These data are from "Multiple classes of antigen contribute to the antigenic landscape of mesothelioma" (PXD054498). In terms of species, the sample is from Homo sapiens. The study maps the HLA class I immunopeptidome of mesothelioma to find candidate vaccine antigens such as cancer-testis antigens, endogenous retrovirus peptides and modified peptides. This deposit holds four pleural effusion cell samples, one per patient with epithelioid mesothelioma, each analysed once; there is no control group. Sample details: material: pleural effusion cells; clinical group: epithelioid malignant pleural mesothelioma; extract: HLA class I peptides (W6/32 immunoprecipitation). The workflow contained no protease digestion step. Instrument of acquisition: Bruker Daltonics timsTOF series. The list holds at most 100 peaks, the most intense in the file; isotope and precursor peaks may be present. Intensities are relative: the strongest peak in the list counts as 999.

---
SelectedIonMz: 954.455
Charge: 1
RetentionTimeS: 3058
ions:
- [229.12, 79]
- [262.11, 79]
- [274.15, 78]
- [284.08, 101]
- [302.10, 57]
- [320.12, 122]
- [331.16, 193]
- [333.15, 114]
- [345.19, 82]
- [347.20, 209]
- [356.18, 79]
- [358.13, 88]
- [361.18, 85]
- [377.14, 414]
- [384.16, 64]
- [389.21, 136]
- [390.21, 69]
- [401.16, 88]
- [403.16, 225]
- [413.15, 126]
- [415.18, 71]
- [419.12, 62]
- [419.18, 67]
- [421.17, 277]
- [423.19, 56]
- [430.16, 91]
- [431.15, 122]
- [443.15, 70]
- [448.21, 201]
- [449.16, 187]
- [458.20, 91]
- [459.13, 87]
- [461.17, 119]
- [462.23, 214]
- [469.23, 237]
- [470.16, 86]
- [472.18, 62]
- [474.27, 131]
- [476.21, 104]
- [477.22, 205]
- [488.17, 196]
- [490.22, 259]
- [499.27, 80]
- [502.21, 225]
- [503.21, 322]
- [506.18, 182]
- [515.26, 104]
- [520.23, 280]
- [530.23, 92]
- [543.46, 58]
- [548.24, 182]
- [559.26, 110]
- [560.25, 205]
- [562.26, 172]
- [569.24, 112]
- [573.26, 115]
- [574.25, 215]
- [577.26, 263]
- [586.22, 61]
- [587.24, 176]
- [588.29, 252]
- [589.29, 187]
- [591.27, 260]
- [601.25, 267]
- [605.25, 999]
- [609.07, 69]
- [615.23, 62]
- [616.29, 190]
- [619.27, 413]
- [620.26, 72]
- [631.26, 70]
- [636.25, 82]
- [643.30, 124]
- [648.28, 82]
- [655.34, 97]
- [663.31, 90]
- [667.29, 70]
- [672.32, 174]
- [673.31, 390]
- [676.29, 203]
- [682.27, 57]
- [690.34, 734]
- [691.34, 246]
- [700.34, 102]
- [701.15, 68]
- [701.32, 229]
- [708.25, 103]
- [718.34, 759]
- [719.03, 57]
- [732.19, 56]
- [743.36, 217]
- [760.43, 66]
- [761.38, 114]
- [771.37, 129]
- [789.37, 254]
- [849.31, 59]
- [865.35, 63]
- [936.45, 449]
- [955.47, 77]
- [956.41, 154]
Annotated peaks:
mz,ion
229.12,b2+ +VE
401.16,b4+ +DG
548.24,b5+ +F
605.25,b6+ +G
718.34,b7+ +I
789.37,b8+ +A
389.21,y4-H2O+
530.23,b5-H2O+
587.24,b6-H2O+
700.34,b7-H2O+
771.37,b8-H2O+
520.23,a5+
577.26,a6+
690.34,a7+
761.38,a8+
936.45,parent-H2O+
262.11,int. GFG
284.08,int. EDG-H2O
302.10,int. EDG
320.12,int. DGF
377.14,int. DGFG
449.16,int. EDGF
390.21,y4-H2O+ M+1
691.34,a7+ M+1
ID: VEDGFGIAF
Chance of being right: 99%
Modifications: none | Molecular formula: C45H63N9O14 | Explained intensity: 37% | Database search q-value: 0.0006 | Source protein: Zinc finger FYVE domain-containing protein 26 (ZFYVE26, Q68DK2) | Organism: Homo sapiens